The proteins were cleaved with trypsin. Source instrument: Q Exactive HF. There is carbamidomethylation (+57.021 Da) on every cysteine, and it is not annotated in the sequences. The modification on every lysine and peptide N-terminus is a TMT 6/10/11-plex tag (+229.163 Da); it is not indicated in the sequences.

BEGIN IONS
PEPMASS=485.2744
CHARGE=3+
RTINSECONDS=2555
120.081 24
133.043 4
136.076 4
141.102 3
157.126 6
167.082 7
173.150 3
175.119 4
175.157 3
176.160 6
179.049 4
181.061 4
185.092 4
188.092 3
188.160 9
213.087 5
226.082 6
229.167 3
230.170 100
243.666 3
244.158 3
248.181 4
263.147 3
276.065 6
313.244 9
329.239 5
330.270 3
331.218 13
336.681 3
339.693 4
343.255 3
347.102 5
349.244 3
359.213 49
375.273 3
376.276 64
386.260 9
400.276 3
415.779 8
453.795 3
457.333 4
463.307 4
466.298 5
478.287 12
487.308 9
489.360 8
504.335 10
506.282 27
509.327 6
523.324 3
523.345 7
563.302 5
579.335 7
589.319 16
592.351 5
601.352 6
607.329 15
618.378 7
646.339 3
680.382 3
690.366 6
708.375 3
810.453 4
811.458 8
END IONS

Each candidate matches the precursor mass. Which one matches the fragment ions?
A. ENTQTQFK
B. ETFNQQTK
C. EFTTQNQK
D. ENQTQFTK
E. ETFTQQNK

(C)

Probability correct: 99%
Identified fragments: y1 at 376.276 | y2 at 504.335 | y3 at 618.378 | b1 at 359.213 | b2 at 506.282 | b3 at 607.329 | b4 at 708.375 | y2-NH3 at 487.308 | y2-NH3^2 at 244.158 | y3-NH3 at 601.352 | b3-H2O at 589.319 | b4-H2O at 690.366 | a1 at 331.218 | a2 at 478.287 | a3 at 579.335 | a4 at 680.382 | imm F at 120.081 | whole tag at 230.170